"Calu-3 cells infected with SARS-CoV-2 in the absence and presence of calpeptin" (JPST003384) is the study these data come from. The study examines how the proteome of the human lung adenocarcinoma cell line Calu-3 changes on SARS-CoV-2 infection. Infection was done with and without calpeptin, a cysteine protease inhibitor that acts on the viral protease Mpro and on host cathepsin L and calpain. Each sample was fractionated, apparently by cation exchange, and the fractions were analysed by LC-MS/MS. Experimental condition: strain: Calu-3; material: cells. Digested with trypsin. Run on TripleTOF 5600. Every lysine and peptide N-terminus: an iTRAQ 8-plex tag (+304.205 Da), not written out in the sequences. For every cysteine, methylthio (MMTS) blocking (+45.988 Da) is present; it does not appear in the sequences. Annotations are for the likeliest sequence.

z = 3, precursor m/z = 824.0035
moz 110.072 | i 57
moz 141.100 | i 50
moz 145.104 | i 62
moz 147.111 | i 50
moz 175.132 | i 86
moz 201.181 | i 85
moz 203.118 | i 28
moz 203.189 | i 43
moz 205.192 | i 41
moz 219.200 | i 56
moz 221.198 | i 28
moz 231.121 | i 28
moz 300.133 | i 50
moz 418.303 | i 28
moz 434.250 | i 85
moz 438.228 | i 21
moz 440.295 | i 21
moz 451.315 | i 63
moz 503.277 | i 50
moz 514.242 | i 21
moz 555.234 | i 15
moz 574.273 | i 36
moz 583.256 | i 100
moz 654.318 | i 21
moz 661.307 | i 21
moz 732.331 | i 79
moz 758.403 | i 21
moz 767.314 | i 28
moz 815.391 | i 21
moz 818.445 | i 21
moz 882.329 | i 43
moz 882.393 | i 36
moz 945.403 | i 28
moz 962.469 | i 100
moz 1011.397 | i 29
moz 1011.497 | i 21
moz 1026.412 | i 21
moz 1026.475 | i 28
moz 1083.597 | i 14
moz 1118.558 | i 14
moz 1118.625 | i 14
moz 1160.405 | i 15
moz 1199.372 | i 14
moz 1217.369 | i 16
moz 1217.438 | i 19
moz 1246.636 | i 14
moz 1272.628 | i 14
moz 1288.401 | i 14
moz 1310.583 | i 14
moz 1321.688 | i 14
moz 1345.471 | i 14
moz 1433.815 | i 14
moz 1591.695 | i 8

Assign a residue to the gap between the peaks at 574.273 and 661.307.
A residue mass of 87.032, that of serine (S), matches the observed gap of 87.034.

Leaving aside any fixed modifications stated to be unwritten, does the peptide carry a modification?
Yes, namely oxidation on M13.

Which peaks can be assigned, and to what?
[(574.27, "y4"), (661.31, "y5"), (732.33, "y6"), (1310.58, "y12"), (434.25, "b1"), (583.26, "b2"), (1011.40, "b6"), (1160.41, "b7"), (1217.44, "b8"), (1345.47, "b10"), (110.07, "immonium H")]

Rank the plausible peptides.
ECPSDECGAGVFM[Oxidation]ASHFDR
Certainty: 0.99

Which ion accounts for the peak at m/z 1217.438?
Ion: b8. m/z: 1217.438. Corresponds to the first 8 residues (ECPSDECG), charge 1+.

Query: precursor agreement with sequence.
The calculated m/z equals 824.0018; accordingly, the error equals +2.1 ppm.

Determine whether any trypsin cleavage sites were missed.
None present.

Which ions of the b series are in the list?
b1, b2, b6, b7, b8 and b10.